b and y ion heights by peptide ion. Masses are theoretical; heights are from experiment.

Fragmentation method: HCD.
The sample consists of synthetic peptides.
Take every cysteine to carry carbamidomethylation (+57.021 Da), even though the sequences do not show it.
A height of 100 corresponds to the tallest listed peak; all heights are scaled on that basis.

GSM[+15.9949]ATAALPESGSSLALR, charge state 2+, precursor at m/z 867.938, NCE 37
-----
145.061 / 1 "b2"
175.119 / 11 "y1"
288.203 / 2 "y2"
292.096 / 7 "b3"
359.240 / 2 "y3"
363.133 / 4 "b4"
464.181 / 2 "b5"
472.324 / 1 "y4"
508.772 / 1 "y10²⁺"
535.218 / 2 "b6"
559.356 / 2 "y5"
606.255 / 3 "b7"
646.388 / 1 "y6"
703.410 / 3 "y7"
719.339 / 1 "b8"
790.442 / 13 "y8"
919.484 / 2 "y9"
1016.537 / 100 "y10"
1129.621 / 21 "y11"
1200.658 / 20 "y12"
1271.695 / 14 "y13"
1372.743 / 6 "y14"
1443.780 / 3 "y15"
-----

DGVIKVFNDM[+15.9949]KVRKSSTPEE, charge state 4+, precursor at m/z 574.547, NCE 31
-----
148.060 / 100 "y1"
173.056 / 15 "b2"
272.124 / 34 "b3"
277.103 / 3 "y2"
374.156 / 17 "y3"
385.208 / 7 "b4"
436.559 / 1 "y11³⁺"
475.203 / 1 "y4"
512.916 / 1 "y13³⁺"
513.303 / 2 "b5"
578.650 / 1 "b15³⁺"
580.817 / 7 "y10²⁺"
607.661 / 1 "b16³⁺"
612.372 / 7 "b6"
632.324 / 6 "b11²⁺"
637.660 / 8 "y16³⁺"
641.344 / 23 "b17³⁺"
673.695 / 6 "b18³⁺"
675.354 / 19 "y17³⁺"
681.858 / 1 "b12²⁺"
708.377 / 8 "y18³⁺"
711.848 / 2 "y12²⁺"
716.709 / 43 "b19³⁺"
727.384 / 5 "y19³⁺"
759.440 / 2 "b7"
768.870 / 7 "y13²⁺"
842.404 / 5 "y14²⁺"
873.483 / 2 "b8"
891.938 / 7 "y15²⁺"
955.986 / 2 "y16²⁺"
961.512 / 2 "b17²⁺"
988.510 / 3 "b9"
-----

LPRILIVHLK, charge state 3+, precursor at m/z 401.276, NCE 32
-----
147.113 / 40 "y1"
199.132 / 2 "y3²⁺"
211.144 / 3 "b2"
240.668 / 4 "b4²⁺"
248.666 / 4 "y4²⁺"
260.197 / 43 "y2"
305.208 / 2 "y5²⁺"
367.245 / 17 "b3"
397.256 / 25 "y3"
471.816 / 14 "b8²⁺"
480.329 / 27 "b4"
496.324 / 26 "y4"
544.869 / 100 "y9²⁺"
593.413 / 41 "b5"
609.408 / 8 "y5"
706.497 / 12 "b6"
805.566 / 9 "b7"
835.576 / 3 "y7"
942.625 / 3 "b8"
-----

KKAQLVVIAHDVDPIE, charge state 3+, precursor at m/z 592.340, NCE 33
-----
129.102 / 6 "b2²⁺"
148.060 / 42 "y1"
257.197 / 3 "b2"
261.145 / 2 "y2"
285.192 / 1 "b5²⁺"
328.234 / 1 "b3"
334.726 / 2 "b6²⁺"
358.197 / 3 "y3"
384.261 / 2 "b7²⁺"
456.293 / 1 "b4"
544.851 / 3 "b10²⁺"
569.377 / 3 "b5"
602.364 / 14 "b11²⁺"
651.898 / 7 "b12²⁺"
668.445 / 4 "b6"
709.412 / 100 "b13²⁺"
757.938 / 26 "b14²⁺"
767.514 / 3 "b7"
814.480 / 5 "b15²⁺"
880.598 / 2 "b8"
951.635 / 3 "b9"
1088.694 / 1 "b10"
1203.721 / 1 "b11"
1302.789 / 1 "b12"
1417.816 / 1 "b13"
-----

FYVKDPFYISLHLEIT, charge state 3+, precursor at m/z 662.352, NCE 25
-----
120.066 / 50 "y1"
233.150 / 14 "y2"
311.139 / 19 "b2"
410.207 / 10 "b3"
449.229 / 4 "b7²⁺"
530.761 / 6 "b8²⁺"
538.302 / 4 "b4"
612.335 / 4 "y5"
653.329 / 15 "b5"
725.419 / 5 "y6"
750.382 / 8 "b6"
755.890 / 15 "b12²⁺"
788.424 / 3 "y13²⁺"
812.432 / 29 "b13²⁺"
812.451 / 29 "y7"
837.959 / 4 "y14²⁺"
876.953 / 100 "b14²⁺"
897.451 / 28 "b7"
919.490 / 10 "y15²⁺"
925.535 / 12 "y8"
933.495 / 38 "b15²⁺"
1060.514 / 17 "b8"
1088.599 / 7 "y9"
1173.598 / 5 "b9"
-----

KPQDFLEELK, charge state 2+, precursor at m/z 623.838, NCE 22
-----
147.113 / 31 "y1"
226.155 / 21 "b2"
260.197 / 80 "y2"
354.214 / 4 "b3"
389.239 / 14 "y3"
429.721 / 1 "b7²⁺"
469.241 / 13 "b4"
494.243 / 6 "b8²⁺"
518.282 / 4 "y4"
550.785 / 3 "b9²⁺"
559.790 / 100 "y9²⁺"
631.366 / 4 "y5"
729.393 / 4 "b6"
778.435 / 13 "y6"
858.436 / 12 "b7"
893.461 / 8 "y7"
987.478 / 51 "b8"
1021.520 / 13 "y8"
1100.562 / 27 "b9"
1118.573 / 37 "y9"
-----

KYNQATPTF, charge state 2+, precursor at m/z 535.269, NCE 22
-----
166.086 / 33 "y1"
267.134 / 6 "y2"
292.166 / 2 "b2"
303.156 / 1 "b5²⁺"
353.680 / 2 "b6²⁺"
364.187 / 94 "y3"
402.206 / 2 "b7²⁺"
406.208 / 2 "b3"
452.730 / 11 "b8²⁺"
465.234 / 13 "y4"
534.267 / 4 "b4"
536.271 / 2 "y5"
605.304 / 14 "b5"
664.330 / 1 "y6"
706.352 / 100 "b6"
778.373 / 1 "y7"
803.405 / 2 "b7"
904.452 / 40 "b8"
-----

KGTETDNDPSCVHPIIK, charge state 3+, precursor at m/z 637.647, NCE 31
-----
147.113 / 27 "y1"
186.124 / 4 "b2"
260.197 / 17 "y2"
287.171 / 2 "b3"
304.200 / 5 "y5²⁺"
373.281 / 4 "y3"
416.214 / 8 "b4"
431.183 / 10 "b8²⁺"
433.749 / 9 "y7²⁺"
470.334 / 53 "y4"
477.266 / 5 "y8²⁺"
479.709 / 8 "b9²⁺"
517.262 / 8 "b5"
523.225 / 2 "b10²⁺"
525.792 / 99 "y9²⁺"
607.393 / 20 "y5"
632.289 / 31 "b6"
640.327 / 4 "y11²⁺"
706.461 / 16 "y6"
721.304 / 17 "b13²⁺"
746.332 / 11 "b7"
748.364 / 5 "y13²⁺"
769.831 / 4 "b14²⁺"
812.885 / 6 "y14²⁺"
826.373 / 15 "b15²⁺"
861.358 / 100 "b8"
866.492 / 22 "y7"
882.915 / 12 "b16²⁺"
891.920 / 8 "y16²⁺"
953.524 / 24 "y8"
1045.443 / 6 "b10"
1050.576 / 19 "y9"
1205.474 / 3 "b11"
1304.542 / 7 "b12"
1441.601 / 3 "b13"
-----

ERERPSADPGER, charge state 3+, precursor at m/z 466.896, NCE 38
-----
175.119 / 28 "y1"
286.151 / 7 "b2"
361.183 / 11 "y3"
458.236 / 100 "y4"
471.225 / 87 "b8²⁺"
548.263 / 9 "b10²⁺"
612.784 / 8 "b11²⁺"
-----

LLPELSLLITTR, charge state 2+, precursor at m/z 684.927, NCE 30
-----
175.119 / 4 "y1"
227.175 / 11 "b2"
276.167 / 2 "y2"
377.214 / 7 "y3"
453.271 / 2 "b4"
490.298 / 15 "y4"
571.843 / 100 "y10²⁺"
603.382 / 20 "y5"
628.385 / 3 "y11²⁺"
653.387 / 6 "b6"
716.466 / 13 "y6"
766.471 / 1 "b7"
803.499 / 40 "y7"
916.583 / 48 "y8"
1045.625 / 16 "y9"
1142.678 / 46 "y10"
-----

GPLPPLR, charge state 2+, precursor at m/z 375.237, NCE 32
-----
155.081 / 59 "b2"
175.119 / 11 "y1"
241.658 / 16 "y4²⁺"
268.166 / 3 "b3"
288.203 / 2 "y2"
365.218 / 1 "b4"
385.256 / 21 "y3"
462.271 / 1 "b5"
482.309 / 100 "y4"
595.393 / 17 "y5"
692.445 / 1 "y6"
-----